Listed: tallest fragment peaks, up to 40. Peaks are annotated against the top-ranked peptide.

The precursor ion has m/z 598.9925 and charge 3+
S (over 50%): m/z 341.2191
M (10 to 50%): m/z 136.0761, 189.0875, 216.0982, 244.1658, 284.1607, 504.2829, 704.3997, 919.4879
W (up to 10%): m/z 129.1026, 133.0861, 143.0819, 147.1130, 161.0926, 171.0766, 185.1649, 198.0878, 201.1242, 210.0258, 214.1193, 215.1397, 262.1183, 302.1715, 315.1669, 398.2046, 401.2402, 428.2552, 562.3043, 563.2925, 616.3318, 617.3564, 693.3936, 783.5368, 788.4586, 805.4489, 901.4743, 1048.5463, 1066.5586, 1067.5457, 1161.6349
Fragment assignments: 129.1026: y1-H2O, 136.0761: immonium Y, 147.1130: y1, 161.0926: a2, 171.0766: b2-H2O, 189.0875: b2, 198.0878: NT-H2O internal, 201.1242: SL internal, 214.1193: VN internal, 215.1397: TL internal, 216.0982: NT internal, 244.1658: y2, 262.1183: FN internal, 284.1607: b3-H2O, 302.1715: b3, 315.1669: VNT internal, 341.2191: y3, 401.2402: b4, 504.2829: y4, 616.3318: b6, 704.3997: y6, 805.4489: y7, 901.4743: y8-H2O, 919.4879: y8, 1048.5463: y9-H2O, 1066.5586: y9, 1161.6349: y10-H2O
Sequence: STLVNTLFNTSLYPPK 99%
Chemical formula: C83H131N19O25
Theoretical neutral mass: 1793.9564 Da
Mass error: -0.4 ppm
Explained intensity: 83%
Backbone bonds with an ion: 12 of 15
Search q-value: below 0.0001
Organism: Gibberella zeae
Measured neutral mass: 1793.956 Da
Order not fixed by the main ion series: S1-T2, N5-T6, S11-L12

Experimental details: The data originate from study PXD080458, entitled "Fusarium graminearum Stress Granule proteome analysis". Organism of origin: Fusarium graminearum. Proteins were proteolysed with trypsin. The instrument in this experiment was Q Exactive.